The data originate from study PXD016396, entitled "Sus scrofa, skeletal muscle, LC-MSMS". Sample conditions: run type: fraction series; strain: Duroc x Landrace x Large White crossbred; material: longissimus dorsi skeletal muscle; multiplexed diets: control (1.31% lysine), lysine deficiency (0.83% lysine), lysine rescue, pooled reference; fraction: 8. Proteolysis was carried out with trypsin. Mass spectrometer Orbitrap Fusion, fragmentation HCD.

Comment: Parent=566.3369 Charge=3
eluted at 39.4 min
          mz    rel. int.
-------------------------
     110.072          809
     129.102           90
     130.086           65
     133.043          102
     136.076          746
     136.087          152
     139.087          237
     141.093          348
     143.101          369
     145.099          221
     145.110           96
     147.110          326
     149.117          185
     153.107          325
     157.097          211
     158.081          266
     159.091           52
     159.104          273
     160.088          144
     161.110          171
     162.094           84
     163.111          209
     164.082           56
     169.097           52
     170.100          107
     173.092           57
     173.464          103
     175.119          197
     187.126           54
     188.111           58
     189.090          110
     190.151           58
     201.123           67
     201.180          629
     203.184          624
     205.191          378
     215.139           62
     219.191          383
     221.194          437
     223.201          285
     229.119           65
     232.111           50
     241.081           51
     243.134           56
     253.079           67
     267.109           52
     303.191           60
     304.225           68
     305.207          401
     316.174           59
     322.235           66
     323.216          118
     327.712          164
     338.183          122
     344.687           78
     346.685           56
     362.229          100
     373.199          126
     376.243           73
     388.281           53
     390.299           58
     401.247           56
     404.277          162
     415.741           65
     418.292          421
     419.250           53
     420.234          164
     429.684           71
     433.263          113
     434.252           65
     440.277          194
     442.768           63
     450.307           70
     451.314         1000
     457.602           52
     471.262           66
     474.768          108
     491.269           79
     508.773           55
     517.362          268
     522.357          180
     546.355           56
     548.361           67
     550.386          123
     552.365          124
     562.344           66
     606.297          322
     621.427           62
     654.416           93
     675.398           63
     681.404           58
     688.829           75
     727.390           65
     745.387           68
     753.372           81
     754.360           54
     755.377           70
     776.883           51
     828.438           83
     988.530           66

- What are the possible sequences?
  (itraq8)-LVHFM(ox)QVAK(itraq8)
Chance of being right: 0.99

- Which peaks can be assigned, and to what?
  451.314 y1 | 522.357 y2 | 621.427 y3 | 418.292 b1 | 517.362 b2 | 654.416 b3 | 327.712 b3 2+ | 401.247 b4 2+ | 474.768 b5 2+ | 390.299 a1 | 110.072 imm(H)

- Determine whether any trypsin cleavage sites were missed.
  No missed sites.